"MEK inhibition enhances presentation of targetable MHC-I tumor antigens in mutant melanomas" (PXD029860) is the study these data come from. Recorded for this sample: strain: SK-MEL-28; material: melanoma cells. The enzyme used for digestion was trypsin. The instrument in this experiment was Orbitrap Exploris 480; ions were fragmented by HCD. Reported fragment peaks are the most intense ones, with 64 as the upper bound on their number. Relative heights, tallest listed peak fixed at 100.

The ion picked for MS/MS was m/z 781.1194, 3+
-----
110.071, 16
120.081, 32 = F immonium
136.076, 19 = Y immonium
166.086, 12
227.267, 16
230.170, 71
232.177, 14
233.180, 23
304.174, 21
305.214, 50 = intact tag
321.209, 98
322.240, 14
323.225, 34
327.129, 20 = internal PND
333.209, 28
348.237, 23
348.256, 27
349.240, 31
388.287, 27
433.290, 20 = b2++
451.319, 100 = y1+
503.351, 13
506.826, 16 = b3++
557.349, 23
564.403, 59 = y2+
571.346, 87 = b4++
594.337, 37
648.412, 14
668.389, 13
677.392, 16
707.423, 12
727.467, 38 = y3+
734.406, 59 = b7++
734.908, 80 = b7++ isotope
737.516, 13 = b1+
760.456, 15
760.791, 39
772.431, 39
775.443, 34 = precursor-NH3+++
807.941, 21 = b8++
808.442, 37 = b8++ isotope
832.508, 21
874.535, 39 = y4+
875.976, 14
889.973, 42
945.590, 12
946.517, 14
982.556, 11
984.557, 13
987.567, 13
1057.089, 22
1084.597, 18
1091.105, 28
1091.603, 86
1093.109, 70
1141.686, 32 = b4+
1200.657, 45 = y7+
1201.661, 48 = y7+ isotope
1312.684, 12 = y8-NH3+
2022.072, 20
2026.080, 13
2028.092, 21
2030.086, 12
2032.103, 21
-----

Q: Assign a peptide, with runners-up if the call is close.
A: [+304.2071]-K[+304.2071]QFEPNDFYLK[+304.2071] (confidence 99%)

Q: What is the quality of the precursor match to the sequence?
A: The computed m/z is 781.1173; the error is therefore +2.7 ppm.

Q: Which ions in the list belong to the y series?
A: y1, y2, y3, y4 and y7.